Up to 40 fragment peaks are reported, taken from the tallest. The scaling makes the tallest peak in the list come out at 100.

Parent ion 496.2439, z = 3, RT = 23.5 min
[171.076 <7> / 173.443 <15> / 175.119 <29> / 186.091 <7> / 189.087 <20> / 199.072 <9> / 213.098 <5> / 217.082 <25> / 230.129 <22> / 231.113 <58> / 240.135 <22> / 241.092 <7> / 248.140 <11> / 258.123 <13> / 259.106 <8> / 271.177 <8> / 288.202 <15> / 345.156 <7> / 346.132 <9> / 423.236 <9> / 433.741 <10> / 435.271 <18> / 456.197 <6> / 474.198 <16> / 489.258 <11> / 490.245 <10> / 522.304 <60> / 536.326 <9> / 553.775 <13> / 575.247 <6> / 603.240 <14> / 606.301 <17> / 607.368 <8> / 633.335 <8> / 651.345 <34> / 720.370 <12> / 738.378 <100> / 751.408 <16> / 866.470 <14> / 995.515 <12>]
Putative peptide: QFSEEKSESFIR
Probability: 0.99
Alternatives: n/a
Modifications: none
Elemental formula: C65H99N17O23
Calculated monoisotopic mass: 1485.7100 Da
Precursor mass error: -0.1 ppm
Protein match: ABC-type transport system, ATP-binding protein (CD630_20680, Q188D7)
Residues: 408-419
Organism: Clostridioides difficile
Residues the ladder does not order: Q1-F2, S3-E4
Explained peaks:
y1: 175.12
SE-CO internal: 189.09
SE-H2O internal: 199.07
SE internal: 217.08
a2: 248.14
b2-H2O: 258.12
b2-NH3: 259.11
y2-NH3: 271.18
y2: 288.20
b3-H2O: 345.16
y7^2+: 433.74
y3: 435.27
b4-H2O: 474.20
y8-H2O^2+: 489.26
parent-H2O^3+: 490.25
y4: 522.30
y9-H2O^2+: 553.78
b5-H2O: 603.24
y10^2+: 606.30
y5-H2O: 633.34
y5: 651.35
y6-H2O: 720.37
y6: 738.38
y7: 866.47
y8: 995.52

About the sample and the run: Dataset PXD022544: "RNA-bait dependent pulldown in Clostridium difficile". Derived from Clostridioides difficile 630. The sample: strain: 630; material: cell lysate; extract: RNA-bait pull-down eluate (streptavidin beads). Digestion: trypsin. Mass spectrometer Orbitrap Fusion, fragmentation HCD.